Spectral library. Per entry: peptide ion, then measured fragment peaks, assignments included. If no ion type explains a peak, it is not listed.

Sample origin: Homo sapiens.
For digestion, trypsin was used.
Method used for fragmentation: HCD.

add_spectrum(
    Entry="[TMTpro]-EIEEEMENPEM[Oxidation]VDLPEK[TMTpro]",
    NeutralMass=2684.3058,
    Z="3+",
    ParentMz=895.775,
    ions={199.107: (9, "int(PE-CO)"), 212.102: (3, "int(NP)"), 219.116: (4, "int(M[Oxidation]V-CO)"), 227.102: (21, "int(PE)"), 247.110: (4, "int(M[Oxidation]V)"), 259.074: (3, "int(EM[Oxidation]-H2O)"), 259.092: (3, "int(EE)"), 261.090: (3, "int(EM)"), 277.085: (2, "int(EM[Oxidation])"), 305.215: (6, "cleaved tag"), 339.211: (10, "y(3)(2+)"), 341.145: (3, "int(ENP)"), 356.126: (2, "int(PEM[Oxidation]-H2O)"), 362.137: (9, "int(M[Oxidation]VD)"), 374.137: (26, "int(PEM[Oxidation])"), 434.257: (14, "b(1)"), 451.320: (27, "y(1)"), 473.205: (5, "int(PEM[Oxidation]V)"), 488.179: (3, "int(NPEM[Oxidation])"), 519.347: (2, "a(2)"), 547.341: (13, "b(2)"), 562.353: (2, "y(2)-H2O"), 580.363: (11, "y(2)"), 588.231: (19, "int(PEM[Oxidation]VD)"), 676.380: (16, "b(3)"), 677.415: (100, "y(3)"), 790.498: (16, "y(4)"), 805.425: (20, "b(4)"), 905.525: (16, "y(5)"), 906.474: (4, "a(5)"), 916.456: (3, "b(5)-H2O"), 934.467: (48, "b(5)"), 1004.593: (6, "y(6)"), 1037.514: (3, "a(6)"), 1065.507: (18, "b(6)"), 1087.629: (2, "y(7)-CH4SO"), 1166.554: (4, "a(7)"), 1176.533: (2, "b(7)-H2O"), 1194.548: (26, "b(7)"), 1280.596: (5, "a(8)"), 1290.581: (4, "b(8)-H2O"), 1291.568: (7, "b(8)-NH3"), 1308.592: (30, "b(8)")}
)
Conf.: high

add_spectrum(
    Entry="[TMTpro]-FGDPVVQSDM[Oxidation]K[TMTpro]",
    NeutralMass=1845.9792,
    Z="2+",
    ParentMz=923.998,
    ions={120.081: (11, "immonium F"), 197.128: (5, "int(PV)"), 305.215: (17, "cleaved tag"), 424.288: (12, "a(1)"), 451.320: (19, "y(1)"), 452.284: (19, "b(1)"), 509.305: (5, "b(2)"), 534.358: (22, "y(2)-CH4SO"), 598.354: (7, "y(2)"), 624.331: (100, "b(3)"), 649.384: (8, "y(3)-CH4SO"), 721.382: (6, "b(4)"), 736.414: (15, "y(4)-CH4SO"), 792.457: (9, "a(5)"), 800.415: (6, "y(4)"), 820.451: (24, "b(5)"), 864.477: (14, "y(5)-CH4SO"), 891.523: (4, "a(6)"), 891.999: (25, "precursor-CH4SO(2+)"), 919.522: (18, "b(6)"), 928.474: (5, "y(5)"), 963.542: (13, "y(6)-CH4SO"), 1027.542: (5, "y(6)"), 1047.583: (8, "b(7)"), 1159.663: (30, "y(8)-CH4SO"), 1223.665: (9, "y(8)"), 1249.631: (9, "b(9)"), 1331.716: (4, "y(10)-CH4SO")}
)
Conf.: high

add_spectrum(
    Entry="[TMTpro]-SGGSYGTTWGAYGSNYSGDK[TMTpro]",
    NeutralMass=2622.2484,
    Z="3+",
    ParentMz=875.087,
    ions={136.075: (89, "immonium Y"), 159.091: (100, "immonium W"), 202.081: (6, "int(SN)"), 221.091: (9, "int(YG)"), 244.107: (12, "int(WG)"), 288.132: (7, "int(TW)"), 305.215: (15, "cleaved tag"), 315.144: (13, "int(WGA)"), 345.155: (7, "int(TWG)"), 392.247: (9, "b(1)"), 422.166: (7, "int(YGSN)"), 451.320: (51, "y(1)"), 506.289: (11, "b(3)"), 566.347: (17, "y(2)"), 575.312: (9, "b(4)-H2O"), 593.324: (41, "b(4)"), 623.368: (60, "y(3)"), 710.400: (93, "y(4)"), 728.392: (9, "a(5)"), 738.379: (6, "b(5)-H2O"), 756.385: (30, "b(5)"), 813.405: (39, "b(6)"), 873.463: (28, "y(5)"), 886.458: (8, "a(7)"), 896.443: (15, "b(7)-H2O"), 914.454: (39, "b(7)"), 987.506: (19, "y(6)"), 997.490: (42, "b(8)-H2O"), 1015.500: (48, "b(8)"), 1074.536: (10, "y(7)"), 1114.540: (8, "y(8)-NH3"), 1131.556: (26, "y(8)"), 1258.599: (9, "b(10)"), 1259.603: (13, "b(10) isotope"), 1294.617: (6, "y(9)"), 1295.628: (10, "y(9) isotope"), 1329.639: (12, "b(11)"), 1330.639: (16, "b(11) isotope")}
)
Conf.: high